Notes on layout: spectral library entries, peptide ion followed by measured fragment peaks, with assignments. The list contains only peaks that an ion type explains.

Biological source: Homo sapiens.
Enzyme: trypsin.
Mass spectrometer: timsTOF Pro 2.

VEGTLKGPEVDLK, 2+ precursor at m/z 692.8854
286.14 2 b3
288.12 3 int(EGT)
369.17 1 b4-H2O
387.19 3 b4
441.19 1 int(PEVD)
443.26 1 y8(2+)
474.29 4 y4
541.81 2 y10-NH3(2+)
554.28 2 b11-H2O(2+)
563.29 1 b11(2+)
628.36 3 b6
683.88 2 precursor-H2O(2+)
739.40 3 y7-H2O
757.41 25 y7
782.44 1 b8
885.50 14 y8
998.59 5 y9
1010.55 3 b10
1125.58 24 b11
1156.67 10 y11
1267.69 3 y12-H2O
1285.70 11 y12
1384.76 100 precursor
Confidence: 0.99

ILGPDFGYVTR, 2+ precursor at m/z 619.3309
375.24 3 y3
506.25 8 y9(2+)
538.30 3 y4
577.31 2 y5-H2O
595.32 18 y5
725.36 1 y6-NH3
742.38 21 y6
857.41 21 y7
954.46 28 y8
993.47 1 y9-H2O
1011.49 100 y9
1124.58 11 y10
Confidence: 0.98

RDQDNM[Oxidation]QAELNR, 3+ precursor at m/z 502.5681
372.19 8 a3
388.65 14 b6(2+)
400.20 7 b3
402.24 13 y3
444.17 8 b7-NH3(2+)
488.20 6 b8(2+)
515.22 24 b4
531.28 55 y4
602.33 100 y5
611.25 16 b5-H2O
629.26 33 b5
730.38 20 y6
758.30 7 b6-H2O
Confidence: 0.90